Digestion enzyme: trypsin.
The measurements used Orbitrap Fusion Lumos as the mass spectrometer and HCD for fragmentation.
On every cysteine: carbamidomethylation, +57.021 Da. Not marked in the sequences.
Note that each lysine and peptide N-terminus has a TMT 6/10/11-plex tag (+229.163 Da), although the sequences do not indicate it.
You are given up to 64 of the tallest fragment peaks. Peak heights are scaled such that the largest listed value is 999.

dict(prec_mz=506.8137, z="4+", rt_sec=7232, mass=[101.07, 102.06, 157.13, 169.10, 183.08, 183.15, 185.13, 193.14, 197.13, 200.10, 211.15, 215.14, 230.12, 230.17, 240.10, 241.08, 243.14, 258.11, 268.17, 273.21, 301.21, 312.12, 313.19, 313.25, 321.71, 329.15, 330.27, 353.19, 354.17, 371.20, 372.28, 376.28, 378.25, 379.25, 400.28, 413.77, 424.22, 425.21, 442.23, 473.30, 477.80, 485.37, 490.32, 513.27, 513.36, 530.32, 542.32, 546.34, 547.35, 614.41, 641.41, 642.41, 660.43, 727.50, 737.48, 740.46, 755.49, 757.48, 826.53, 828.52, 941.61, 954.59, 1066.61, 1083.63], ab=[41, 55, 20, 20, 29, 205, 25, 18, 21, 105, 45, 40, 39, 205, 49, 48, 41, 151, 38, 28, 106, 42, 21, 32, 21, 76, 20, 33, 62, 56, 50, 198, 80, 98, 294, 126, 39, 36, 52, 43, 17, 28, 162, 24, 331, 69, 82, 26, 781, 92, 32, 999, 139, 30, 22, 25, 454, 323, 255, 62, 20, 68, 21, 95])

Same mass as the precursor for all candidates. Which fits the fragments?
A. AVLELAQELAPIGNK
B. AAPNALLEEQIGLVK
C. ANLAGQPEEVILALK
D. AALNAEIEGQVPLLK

Answer A: AVLELAQELAPIGNK. How many b and y ions match? 16 for A, 2 for B, 2 for C and 2 for D.

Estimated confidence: 99%
Interpreted peaks: 101.07 imm. Q; 102.06 imm. E; 169.10 int AP; 183.15 int PI-28; 185.13 int LA; 200.10 int AQ; 211.15 int PI; 215.14 int LE-28; 230.12 int QE-28; 230.17 cleaved tag; 240.10 int QE-18; 243.14 int LE; 258.11 int QE; 268.17 int PIG; 273.21 a1; 301.21 b1; 313.19 int LAQ; 329.15 int AQE; 353.19 int QEL-18; 371.20 int QEL; 372.28 a2; 376.28 y1; 379.25 y5^2; 400.28 b2; 442.23 int ELAQ; 473.30 y2-17; 485.37 a3; 490.32 y2; 513.36 b3; 530.32 y3-17; 547.35 y3; 614.41 a4; 642.41 b4; 660.43 y4; 727.50 a5; 737.48 b5-18; 740.46 y5-17; 755.49 b5; 757.48 y5; 826.53 b6; 828.52 y6; 941.61 y7; 954.59 b7; 1066.61 b8-17; 1083.63 b8